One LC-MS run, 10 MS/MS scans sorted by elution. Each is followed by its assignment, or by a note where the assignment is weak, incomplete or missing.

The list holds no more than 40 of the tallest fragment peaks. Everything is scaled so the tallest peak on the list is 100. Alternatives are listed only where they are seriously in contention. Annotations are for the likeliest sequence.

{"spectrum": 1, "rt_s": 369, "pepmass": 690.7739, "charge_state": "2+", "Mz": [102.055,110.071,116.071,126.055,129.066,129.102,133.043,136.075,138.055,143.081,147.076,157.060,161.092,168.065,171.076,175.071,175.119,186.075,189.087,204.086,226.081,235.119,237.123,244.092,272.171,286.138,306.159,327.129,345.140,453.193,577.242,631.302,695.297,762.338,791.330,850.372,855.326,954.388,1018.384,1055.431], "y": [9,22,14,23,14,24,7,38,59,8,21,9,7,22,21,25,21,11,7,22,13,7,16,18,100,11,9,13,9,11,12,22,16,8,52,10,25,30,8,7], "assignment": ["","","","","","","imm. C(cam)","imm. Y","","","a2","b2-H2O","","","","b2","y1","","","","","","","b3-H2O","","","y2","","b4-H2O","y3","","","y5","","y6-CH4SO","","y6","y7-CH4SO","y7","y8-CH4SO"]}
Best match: SSSTYC[+57.0215]NQM[+15.9949]MR
Reliability: high, 95%
Alternatives: SSSTYC[+57.0215]NQMM[+15.9949]R - very low, 5%
These differ only in where the modification sits.
Modifications: carbamidomethylation on C6 and oxidation on M9 | Error: +4.7 ppm | Cleavages seen: 7 of 10 | Precursor neutral mass: 1379.533 Da

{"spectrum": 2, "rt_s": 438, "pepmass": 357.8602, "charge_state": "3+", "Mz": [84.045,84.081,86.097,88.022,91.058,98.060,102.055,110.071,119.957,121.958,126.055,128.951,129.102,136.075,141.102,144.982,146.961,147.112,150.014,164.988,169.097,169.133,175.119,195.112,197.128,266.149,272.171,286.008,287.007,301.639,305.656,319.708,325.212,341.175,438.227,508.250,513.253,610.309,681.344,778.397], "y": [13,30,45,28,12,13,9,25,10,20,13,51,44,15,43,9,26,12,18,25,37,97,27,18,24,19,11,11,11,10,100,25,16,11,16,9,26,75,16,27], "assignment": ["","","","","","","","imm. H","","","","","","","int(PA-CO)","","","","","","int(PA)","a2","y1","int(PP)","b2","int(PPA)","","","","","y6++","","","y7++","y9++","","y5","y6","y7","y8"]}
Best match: PVPPAPGGHSR
Reliability: very high, 99%
Modifications: none | Error: -3.1 ppm | Cleavages seen: 6 of 10 | Precursor neutral mass: 1070.559 Da

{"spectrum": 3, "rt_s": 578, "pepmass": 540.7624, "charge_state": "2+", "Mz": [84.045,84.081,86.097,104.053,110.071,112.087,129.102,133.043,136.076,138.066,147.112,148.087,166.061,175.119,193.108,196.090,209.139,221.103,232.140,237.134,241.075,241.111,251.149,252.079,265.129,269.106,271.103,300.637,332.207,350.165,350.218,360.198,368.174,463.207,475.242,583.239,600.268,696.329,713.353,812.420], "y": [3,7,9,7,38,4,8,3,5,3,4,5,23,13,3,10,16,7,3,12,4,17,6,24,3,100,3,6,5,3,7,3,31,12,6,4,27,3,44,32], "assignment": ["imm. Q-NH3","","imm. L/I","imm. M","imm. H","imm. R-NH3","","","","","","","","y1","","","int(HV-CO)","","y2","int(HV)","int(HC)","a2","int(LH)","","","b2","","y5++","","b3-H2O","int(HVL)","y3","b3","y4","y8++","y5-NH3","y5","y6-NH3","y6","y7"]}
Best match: MHVLHCQGR
Reliability: very high, 99%
Modifications: none | Error: -1.3 ppm | Cleavages seen: 8 of 8 | Precursor neutral mass: 1079.510 Da

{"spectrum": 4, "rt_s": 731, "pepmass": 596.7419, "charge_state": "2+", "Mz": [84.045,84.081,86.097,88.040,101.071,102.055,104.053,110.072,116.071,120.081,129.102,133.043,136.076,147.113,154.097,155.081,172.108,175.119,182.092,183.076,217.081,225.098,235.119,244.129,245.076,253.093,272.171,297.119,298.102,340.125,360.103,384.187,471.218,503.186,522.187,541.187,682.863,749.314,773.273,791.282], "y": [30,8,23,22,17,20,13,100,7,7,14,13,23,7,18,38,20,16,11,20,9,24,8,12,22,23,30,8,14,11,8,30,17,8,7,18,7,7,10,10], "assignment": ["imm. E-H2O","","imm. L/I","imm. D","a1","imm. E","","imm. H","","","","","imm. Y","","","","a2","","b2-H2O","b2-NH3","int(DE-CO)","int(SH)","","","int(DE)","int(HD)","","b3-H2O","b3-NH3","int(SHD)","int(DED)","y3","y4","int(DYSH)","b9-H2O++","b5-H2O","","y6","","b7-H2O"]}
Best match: QADEDYSHDL
Reliability: high, 85%
Alternatives: something else - very low, 15%
Modifications: none | Error: +1.0 ppm | Cleavages seen: 3 of 9 | Precursor neutral mass: 1191.469 Da

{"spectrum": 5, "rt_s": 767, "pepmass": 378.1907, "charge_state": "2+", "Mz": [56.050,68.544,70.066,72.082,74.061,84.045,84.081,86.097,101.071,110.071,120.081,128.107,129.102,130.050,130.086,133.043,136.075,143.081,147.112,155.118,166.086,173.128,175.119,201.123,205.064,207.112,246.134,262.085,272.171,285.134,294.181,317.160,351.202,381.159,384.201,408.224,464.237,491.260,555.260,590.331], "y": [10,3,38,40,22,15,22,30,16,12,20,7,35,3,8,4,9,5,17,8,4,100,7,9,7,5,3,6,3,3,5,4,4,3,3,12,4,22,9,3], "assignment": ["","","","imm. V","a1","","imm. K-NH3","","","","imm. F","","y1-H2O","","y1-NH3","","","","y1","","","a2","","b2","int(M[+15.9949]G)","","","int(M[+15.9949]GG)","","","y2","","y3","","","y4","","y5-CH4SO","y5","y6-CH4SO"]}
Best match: TVM[+15.9949]GGFK
Reliability: very high, 99%
Modifications: oxidation on M3 | Error: -2.0 ppm | Cleavages seen: 5 of 6 | Precursor neutral mass: 754.367 Da

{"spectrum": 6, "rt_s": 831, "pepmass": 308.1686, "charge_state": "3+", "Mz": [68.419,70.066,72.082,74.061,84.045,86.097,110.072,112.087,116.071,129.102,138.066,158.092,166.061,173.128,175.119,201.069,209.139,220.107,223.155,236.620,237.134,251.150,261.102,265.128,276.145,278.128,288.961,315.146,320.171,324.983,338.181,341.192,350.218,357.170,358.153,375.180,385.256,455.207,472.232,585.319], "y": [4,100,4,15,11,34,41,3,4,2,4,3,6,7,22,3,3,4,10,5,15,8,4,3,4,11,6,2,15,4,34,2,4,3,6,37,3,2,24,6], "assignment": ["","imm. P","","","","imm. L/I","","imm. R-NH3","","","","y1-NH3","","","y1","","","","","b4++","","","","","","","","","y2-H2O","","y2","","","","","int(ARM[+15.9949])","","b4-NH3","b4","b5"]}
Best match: PARM[+15.9949]LYR
Reliability: low, 60%
Alternatives: something else - low, 40%
Precursor neutral mass: 921.484 Da

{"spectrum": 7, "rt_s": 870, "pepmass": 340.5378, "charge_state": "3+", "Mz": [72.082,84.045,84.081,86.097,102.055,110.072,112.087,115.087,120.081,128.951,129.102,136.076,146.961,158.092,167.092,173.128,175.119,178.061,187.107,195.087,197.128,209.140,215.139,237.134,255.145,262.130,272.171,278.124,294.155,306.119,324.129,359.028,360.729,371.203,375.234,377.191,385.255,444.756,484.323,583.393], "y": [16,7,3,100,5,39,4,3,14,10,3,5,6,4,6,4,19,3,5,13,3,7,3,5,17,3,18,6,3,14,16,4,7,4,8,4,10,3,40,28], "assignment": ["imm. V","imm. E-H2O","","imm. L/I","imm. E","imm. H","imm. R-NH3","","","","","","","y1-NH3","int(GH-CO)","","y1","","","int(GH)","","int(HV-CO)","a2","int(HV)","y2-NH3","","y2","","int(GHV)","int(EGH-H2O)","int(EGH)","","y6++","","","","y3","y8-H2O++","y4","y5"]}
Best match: IEGHVVIPR
Reliability: very high, 99%
Modifications: none | Error: -0.8 ppm | Cleavages seen: 6 of 8 | Precursor neutral mass: 1018.592 Da

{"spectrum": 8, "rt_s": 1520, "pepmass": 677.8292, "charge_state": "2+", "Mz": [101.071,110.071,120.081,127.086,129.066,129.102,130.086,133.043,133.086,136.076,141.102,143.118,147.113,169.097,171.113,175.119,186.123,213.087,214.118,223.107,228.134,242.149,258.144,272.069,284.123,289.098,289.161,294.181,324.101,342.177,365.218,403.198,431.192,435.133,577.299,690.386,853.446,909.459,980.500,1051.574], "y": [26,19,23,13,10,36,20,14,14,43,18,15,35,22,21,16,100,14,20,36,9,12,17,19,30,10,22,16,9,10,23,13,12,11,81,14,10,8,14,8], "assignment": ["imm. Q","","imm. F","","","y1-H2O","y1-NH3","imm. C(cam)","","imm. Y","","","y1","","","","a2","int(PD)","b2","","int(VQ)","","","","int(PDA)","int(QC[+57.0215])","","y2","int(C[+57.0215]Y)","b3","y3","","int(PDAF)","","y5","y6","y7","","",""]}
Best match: NVQC[+57.0215]YLPDAFK
Reliability: very high, 99%
Modifications: carbamidomethylation on C4 | Error: +3.8 ppm | Cleavages seen: 8 of 10 | Precursor neutral mass: 1353.644 Da

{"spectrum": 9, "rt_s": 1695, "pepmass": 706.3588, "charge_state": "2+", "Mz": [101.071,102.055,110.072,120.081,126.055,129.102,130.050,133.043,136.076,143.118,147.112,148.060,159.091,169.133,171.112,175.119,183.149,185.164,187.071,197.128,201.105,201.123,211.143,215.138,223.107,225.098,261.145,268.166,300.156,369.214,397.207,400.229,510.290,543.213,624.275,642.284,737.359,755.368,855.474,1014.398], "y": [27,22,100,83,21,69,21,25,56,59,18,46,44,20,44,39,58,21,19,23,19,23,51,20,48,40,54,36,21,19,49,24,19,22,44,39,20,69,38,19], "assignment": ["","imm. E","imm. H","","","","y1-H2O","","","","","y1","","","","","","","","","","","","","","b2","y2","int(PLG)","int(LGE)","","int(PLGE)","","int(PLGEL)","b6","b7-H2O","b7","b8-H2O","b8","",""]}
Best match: SHSSGSVLPLGELE
Reliability: high, 90%
Modifications: none | Error: +2.8 ppm | Cleavages seen: 6 of 13 | Precursor neutral mass: 1410.703 Da

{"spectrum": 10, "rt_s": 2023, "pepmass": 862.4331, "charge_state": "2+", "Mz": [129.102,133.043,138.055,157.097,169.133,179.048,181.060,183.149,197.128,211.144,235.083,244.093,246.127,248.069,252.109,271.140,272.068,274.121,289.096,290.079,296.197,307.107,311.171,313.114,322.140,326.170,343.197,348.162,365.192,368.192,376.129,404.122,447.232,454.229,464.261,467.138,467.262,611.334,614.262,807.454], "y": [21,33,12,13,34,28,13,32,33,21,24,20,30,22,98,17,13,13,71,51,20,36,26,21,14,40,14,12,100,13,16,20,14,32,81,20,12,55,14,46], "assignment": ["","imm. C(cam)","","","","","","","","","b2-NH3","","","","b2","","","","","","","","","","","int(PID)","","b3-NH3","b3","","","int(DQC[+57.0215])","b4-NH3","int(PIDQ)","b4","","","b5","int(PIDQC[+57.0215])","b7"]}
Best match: NHIVFPVPIDQC[+57.0215]IDG
Reliability: moderate, 75%
Alternatives: something else - very low, 25%
Precursor neutral mass: 1722.852 Da

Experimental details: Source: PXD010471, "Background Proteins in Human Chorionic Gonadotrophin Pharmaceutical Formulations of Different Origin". The sample material stems from Homo sapiens. Digestion was done with trypsin. The spectra come from Q Exactive, and fragmentation was by HCD.